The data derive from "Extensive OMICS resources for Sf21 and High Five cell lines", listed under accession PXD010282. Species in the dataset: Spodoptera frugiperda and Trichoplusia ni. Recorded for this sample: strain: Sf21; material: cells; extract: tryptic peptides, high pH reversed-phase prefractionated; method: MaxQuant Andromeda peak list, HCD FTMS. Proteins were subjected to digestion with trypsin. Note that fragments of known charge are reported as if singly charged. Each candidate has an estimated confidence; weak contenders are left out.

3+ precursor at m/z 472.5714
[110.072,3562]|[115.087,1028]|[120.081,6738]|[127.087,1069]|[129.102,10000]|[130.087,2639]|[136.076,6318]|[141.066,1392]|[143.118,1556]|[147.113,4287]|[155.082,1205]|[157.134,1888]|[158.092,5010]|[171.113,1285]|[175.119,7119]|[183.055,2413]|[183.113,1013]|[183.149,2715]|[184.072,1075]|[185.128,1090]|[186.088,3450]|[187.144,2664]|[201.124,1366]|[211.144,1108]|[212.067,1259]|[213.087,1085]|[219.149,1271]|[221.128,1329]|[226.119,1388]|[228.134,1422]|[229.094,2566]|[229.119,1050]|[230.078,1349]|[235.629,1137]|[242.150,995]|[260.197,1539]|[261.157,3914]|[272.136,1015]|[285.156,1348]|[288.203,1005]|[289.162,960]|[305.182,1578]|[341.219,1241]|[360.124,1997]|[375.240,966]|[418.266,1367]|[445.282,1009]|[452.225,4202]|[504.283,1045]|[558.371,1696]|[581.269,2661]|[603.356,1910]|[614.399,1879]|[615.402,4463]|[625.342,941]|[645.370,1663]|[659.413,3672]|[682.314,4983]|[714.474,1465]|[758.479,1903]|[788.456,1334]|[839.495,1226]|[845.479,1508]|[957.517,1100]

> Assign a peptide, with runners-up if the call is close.
KFVEVMTEYNR 0.99

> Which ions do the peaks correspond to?
Imm-F = 120.08, Imm-Y = 136.08, y1-17 = 158.09, y1 = 175.12, y2-17 = 272.14, y2 = 289.16, b3 = 375.24, y3 = 452.23, b4 = 504.28, y4 = 581.27, b5 = 603.36, y5 = 682.31

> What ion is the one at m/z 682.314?
The ion at m/z 682.314 is y5, corresponding to the last 5 residues (TEYNR), charge 1+.